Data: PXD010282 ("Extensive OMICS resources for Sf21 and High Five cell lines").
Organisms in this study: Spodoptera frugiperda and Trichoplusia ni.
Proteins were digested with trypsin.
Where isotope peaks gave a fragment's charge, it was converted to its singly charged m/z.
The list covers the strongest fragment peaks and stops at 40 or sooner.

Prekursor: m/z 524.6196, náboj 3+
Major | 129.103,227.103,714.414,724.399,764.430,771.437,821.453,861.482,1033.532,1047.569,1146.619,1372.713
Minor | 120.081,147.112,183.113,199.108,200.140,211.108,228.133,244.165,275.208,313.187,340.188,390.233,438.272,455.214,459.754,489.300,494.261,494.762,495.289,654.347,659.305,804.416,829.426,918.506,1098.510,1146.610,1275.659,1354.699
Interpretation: AKPEIDFGPQVDKK, 0.99
Modifications: none
Elemental formula: C71H114N18O22
Monoisotopic mass: 1570.8355 Da
Share of listed intensity explained: 44%
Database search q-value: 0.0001
Protein: receptor protein-tyrosine kinase (LOC113508407, A0A7E5X470)
Residues: 446-459
Observed mass: 1570.837 Da
Order taken from the database: A1-K2, P9-Q10
Peak assignments: imm. F = 120.08, y1-H2O = 129.10, y1 = 147.11, b2-NH3 = 183.11, b2 = 200.14, y2 = 275.21, internal-PEI = 340.19, y3 = 390.23, internal-PEID = 455.21, y8++ = 459.75, y4 = 489.30, b6 = 654.35, internal-PEIDFG = 659.31, y6 = 714.41, y7 = 771.44, y8 = 918.51, y9 = 1033.53, y10 = 1146.62, y11 = 1275.66, y12-H2O = 1354.70, y12 = 1372.71